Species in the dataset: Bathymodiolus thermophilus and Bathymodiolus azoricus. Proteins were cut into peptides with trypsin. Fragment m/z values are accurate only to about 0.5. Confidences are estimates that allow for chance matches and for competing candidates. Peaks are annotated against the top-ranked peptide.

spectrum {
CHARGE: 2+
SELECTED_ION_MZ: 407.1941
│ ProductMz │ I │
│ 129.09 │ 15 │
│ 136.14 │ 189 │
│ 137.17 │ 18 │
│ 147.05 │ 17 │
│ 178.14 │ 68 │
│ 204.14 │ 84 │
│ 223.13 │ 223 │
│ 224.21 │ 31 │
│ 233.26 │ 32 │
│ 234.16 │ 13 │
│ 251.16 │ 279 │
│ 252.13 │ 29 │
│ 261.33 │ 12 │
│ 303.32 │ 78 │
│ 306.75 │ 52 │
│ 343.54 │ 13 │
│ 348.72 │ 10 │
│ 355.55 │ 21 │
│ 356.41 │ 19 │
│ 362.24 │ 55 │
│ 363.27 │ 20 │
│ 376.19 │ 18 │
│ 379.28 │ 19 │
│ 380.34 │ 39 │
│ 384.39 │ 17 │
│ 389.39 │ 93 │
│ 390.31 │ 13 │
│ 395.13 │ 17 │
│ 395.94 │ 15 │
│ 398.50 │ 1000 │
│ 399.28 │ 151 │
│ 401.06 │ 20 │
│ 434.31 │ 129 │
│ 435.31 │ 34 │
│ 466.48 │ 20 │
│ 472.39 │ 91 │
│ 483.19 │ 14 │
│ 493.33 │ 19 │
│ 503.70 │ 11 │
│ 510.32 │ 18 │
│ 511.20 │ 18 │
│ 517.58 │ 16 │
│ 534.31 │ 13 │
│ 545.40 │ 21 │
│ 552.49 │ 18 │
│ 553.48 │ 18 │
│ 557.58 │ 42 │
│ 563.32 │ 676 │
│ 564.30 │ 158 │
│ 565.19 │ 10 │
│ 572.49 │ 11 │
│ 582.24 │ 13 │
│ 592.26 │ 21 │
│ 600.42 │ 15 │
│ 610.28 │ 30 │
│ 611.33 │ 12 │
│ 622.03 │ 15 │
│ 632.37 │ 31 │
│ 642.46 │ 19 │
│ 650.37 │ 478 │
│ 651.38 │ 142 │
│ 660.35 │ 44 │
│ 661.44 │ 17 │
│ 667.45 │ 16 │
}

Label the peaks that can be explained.
y2 +GK = 204.14 | y3 +V = 303.32 | y4 +M = 434.31 | y5 +E = 563.32 | y6 +S = 650.37 | b2 +YS = 251.16 | b3 +E = 380.34 | b5 +MV = 610.28 | y5-H2O = 545.40 | y6-H2O = 632.37 | b2-H2O = 233.26 | b3-H2O = 362.24 | b5-H2O = 592.26 | a2 = 223.13 | prec-H2O^2+ = 398.50 | y4 isotope = 435.31 | y5 isotope = 564.30 | b5 isotope = 611.33 | y6 isotope = 651.38

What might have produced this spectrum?
YSEMVGK, firm

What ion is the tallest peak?
Assignment for m/z 398.50: prec-H2O^2+, i.e. the whole peptide after loss of water.

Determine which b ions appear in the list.
b2, b3 and b5.

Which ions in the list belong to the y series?
y2, y3, y4, y5 and y6.

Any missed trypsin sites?
Count: 0.